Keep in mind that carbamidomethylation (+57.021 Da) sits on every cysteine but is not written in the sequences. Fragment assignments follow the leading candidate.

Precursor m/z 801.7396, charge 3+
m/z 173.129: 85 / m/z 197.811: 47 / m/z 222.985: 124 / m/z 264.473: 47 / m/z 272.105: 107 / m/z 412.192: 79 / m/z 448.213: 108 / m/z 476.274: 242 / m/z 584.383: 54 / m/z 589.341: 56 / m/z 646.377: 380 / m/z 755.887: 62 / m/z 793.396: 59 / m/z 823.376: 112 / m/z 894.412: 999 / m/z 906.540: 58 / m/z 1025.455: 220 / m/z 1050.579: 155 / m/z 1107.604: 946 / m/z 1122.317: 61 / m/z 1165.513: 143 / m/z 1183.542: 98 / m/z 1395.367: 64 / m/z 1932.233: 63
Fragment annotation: y4 476.274; y6 646.377; y8 906.540; y10 1050.579; y11 1107.604; b7 823.376; b7 2+ 412.192; b8 894.412; b9 1025.455; b11-H2O 1165.513
Sequence: TRMSFEAAMASLGGSFIGISELK (prob. 90%)
Formula: C105H171N27O33S2
Mass error: -0.2 ppm
Matched intensity: 76%
Backbone bonds with an ion: 8 of 22
Protein's organism: Nitrososphaera viennensis
Residues the ladder does not order: T1-A7, A10-L12, G14-S15, F16-I17, G18-I19, S20-K23

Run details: The origin of the sample is Nitrososphaera viennensis EN76. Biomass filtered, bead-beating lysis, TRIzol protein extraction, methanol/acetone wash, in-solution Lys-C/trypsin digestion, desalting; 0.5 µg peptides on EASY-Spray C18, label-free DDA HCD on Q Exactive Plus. Conditions of this sample: strain: EN76; material: cells; treatment: copper limitation (TETA chelator); time: 13 days; extract: TRIzol protein extract. enzyme=trypsin. Acquired on Q Exactive Plus. The peak lists were processed by MaxQuant, which moves fragments of known charge to their 1+ m/z.